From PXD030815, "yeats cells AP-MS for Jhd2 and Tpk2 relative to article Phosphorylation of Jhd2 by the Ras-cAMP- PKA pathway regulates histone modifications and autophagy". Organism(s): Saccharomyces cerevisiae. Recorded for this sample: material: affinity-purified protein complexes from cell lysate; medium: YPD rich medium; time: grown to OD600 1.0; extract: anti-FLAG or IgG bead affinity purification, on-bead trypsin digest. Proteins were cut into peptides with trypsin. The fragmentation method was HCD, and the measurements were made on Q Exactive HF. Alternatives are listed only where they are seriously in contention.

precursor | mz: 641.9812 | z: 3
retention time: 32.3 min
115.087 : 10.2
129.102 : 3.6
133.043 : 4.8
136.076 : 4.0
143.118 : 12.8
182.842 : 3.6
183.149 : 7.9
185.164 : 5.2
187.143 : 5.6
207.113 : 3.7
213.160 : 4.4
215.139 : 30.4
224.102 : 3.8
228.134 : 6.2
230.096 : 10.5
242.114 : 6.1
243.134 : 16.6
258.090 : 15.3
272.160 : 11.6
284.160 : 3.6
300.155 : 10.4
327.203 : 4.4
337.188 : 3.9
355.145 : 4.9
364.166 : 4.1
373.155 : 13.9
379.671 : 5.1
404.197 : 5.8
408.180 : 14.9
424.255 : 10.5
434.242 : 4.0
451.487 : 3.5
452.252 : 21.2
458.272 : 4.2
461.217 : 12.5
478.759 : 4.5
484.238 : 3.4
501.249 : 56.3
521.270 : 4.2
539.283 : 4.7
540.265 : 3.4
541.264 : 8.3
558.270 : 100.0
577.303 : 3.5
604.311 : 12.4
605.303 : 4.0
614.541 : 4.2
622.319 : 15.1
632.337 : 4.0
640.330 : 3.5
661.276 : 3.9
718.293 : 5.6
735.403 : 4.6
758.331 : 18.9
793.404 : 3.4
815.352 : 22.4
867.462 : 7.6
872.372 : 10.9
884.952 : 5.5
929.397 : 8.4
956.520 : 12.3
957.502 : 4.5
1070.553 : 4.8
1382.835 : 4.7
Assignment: (cam)-LEPSGPISTINPC(cam)PPC(cam)K 50% / LE(cam)PSGPISTINPC(cam)PPC(cam)K 10%
Same sequence; the site is what is uncertain.
Neutral mass: 1922.922 Da
Fragment matches (best match): 501.249 is y4 | 452.252 is internal PSGPI | 758.331 is y6 | 143.118 is a1 | 272.160 is a2 | 872.372 is y7 | 300.155 is b2 | 541.264 is b5 | 242.114 is internal PSG | 404.197 is y3 | 379.671 is y6(2+) | 355.145 is internal PC(cam)P | 133.043 is C(cam) immonium | 539.283 is internal PSGPIS | 661.276 is y5 | 224.102 is internal PSG-18 | 129.102 is y1-18 | 484.238 is b4